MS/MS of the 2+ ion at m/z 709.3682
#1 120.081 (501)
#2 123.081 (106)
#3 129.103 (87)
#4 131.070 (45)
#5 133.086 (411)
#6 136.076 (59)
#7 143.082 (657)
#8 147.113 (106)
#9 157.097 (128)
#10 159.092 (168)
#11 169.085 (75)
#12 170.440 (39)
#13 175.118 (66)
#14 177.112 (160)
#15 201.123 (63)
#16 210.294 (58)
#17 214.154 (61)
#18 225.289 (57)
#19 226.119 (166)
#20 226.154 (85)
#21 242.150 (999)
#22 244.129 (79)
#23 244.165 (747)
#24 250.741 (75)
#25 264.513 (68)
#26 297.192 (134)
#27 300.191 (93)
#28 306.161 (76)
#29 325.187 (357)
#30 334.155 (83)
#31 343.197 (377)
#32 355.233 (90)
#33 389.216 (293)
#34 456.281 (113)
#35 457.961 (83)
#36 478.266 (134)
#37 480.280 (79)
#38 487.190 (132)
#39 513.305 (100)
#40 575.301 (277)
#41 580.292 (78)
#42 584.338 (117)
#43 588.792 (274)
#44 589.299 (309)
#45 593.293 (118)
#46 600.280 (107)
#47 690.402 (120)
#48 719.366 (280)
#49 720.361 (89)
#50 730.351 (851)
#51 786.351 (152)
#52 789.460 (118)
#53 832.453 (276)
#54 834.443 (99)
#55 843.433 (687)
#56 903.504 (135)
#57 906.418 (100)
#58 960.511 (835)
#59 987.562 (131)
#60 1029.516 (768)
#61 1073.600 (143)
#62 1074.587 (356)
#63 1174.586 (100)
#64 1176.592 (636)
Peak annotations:
- 147.113: y1+
- 244.165: y2+
- 478.266: y4+
- 593.293: y5+
- 730.351: y6+
- 843.433: y7+
- 1029.516: y8+
- 1176.592: y9+
- 588.792: y9++
- 143.082: b1+
- 242.150: b2+
- 389.216: b3+
- 575.301: b4+
- 129.103: y1-H2O+
- 226.154: y2-H2O+
- 214.154: a2+
- 306.161: FW-CO internal
- 334.155: FW internal
- 120.081: immonium F
- 159.092: immonium W
- 589.299: y9++ 13C
Putative peptide: [+43.0058]-VVFWLHDSFPK
ID confidence: firm, 99%
Mods: carbamylation on the N-terminus | Molecular formula: C70H96N16O16 | Share of listed intensity explained: 55% | Backbone bonds with an ion: 9 of 10

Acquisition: Sample: Homo sapiens. Experimental condition: run type: fraction series; strain: HEK293; material: cells; fraction: 12. The enzyme used for digestion was trypsin. Peptide fragmentation: HCD.